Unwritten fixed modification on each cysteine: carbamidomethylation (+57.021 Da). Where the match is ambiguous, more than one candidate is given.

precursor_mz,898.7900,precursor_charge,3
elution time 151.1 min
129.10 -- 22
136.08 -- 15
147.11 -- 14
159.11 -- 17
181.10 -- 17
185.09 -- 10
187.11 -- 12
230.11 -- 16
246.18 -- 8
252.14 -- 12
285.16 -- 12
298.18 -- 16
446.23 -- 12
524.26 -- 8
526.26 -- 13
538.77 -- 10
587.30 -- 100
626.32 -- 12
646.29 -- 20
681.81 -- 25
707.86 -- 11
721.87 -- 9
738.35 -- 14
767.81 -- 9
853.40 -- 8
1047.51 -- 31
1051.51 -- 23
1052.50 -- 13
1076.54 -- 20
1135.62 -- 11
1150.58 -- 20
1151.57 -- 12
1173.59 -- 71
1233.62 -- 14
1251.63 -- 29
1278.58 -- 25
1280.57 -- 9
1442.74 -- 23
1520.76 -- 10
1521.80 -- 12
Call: SPLLSASHSGNVTPTAPPYLQESSPR picked at isotope +1
Posterior probability: 0.90
Also possible: -
Molecular formula: C117H185N33O40 | Calculated mass: 2692.3457 Da | Explained intensity: 55% | Neutral mass: 2693.348 Da (M+1 peak) | Order not fixed by the main ion series: S1-P2, L4-N11, P14-A16, P18-E22, S23-R26
Assigned peaks: 136.08 is Imm-Y, 185.09 is b2, 298.18 is b3, 446.23 is y4, 526.26 is b11++, 538.77 is y9++, 587.30 is y10++, 626.32 is b13++, 721.87 is y13++, 1051.51 is b11, 1076.54 is y9, 1150.58 is b12, 1173.59 is y10, 1233.62 is b13-H2O, 1251.63 is b13, 1442.74 is y13, 1520.76 is b16

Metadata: Sample from Homo sapiens. Conditions of this sample: material: cells; extract: HLA class I bound peptides (immunoprecipitation); fraction: SCX fraction 2. Note that fragmentation was by HCD.